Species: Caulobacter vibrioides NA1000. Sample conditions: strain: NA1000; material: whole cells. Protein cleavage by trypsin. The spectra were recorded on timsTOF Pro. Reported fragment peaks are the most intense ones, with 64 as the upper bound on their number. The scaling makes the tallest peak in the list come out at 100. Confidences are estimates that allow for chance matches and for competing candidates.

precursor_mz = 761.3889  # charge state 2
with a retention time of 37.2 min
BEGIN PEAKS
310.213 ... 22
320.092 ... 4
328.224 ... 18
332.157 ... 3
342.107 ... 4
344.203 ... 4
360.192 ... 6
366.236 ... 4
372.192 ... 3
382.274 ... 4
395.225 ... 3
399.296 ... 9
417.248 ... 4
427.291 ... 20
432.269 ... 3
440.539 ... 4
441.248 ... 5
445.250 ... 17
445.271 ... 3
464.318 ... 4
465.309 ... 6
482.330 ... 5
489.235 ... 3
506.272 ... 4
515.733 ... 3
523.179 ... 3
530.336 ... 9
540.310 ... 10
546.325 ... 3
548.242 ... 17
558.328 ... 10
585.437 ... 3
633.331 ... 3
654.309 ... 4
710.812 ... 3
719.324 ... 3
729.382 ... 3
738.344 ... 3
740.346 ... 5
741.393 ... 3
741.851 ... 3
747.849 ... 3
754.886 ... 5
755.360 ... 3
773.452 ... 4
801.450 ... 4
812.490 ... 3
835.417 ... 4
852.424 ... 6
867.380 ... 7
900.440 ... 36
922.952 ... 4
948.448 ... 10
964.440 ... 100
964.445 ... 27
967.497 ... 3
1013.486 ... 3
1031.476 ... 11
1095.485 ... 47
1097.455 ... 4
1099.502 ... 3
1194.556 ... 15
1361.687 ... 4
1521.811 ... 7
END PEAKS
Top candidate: LTLVMPESM[Oxidation]SIER
P(correct): 99%
Other possibilities: none
Modified residues: oxidation on M9
Chemical formula: C64H112N16O22S2
Calculated mass: 1520.7579 Da
Intensity explained: 62%
Bond coverage: 7 of 12
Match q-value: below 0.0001
Organism: Caulobacter vibrioides
Neutral mass: 1520.763 Da
Fragment ions:
417.248 y(3)
738.344 y(6)
867.380 y(7)
964.440 y(8)
1095.485 y(9)
548.242 y(9) 2+
1194.556 y(10)
654.309 y(11) 2+
328.224 b(3)
427.291 b(4)
558.328 b(5)
900.440 y(8)-CH4SO
1031.476 y(9)-CH4SO
310.213 b(3)-H2O
399.296 a(4)
530.336 a(5)
729.382 precursor-CH4SO 2+
445.250 TLVM internal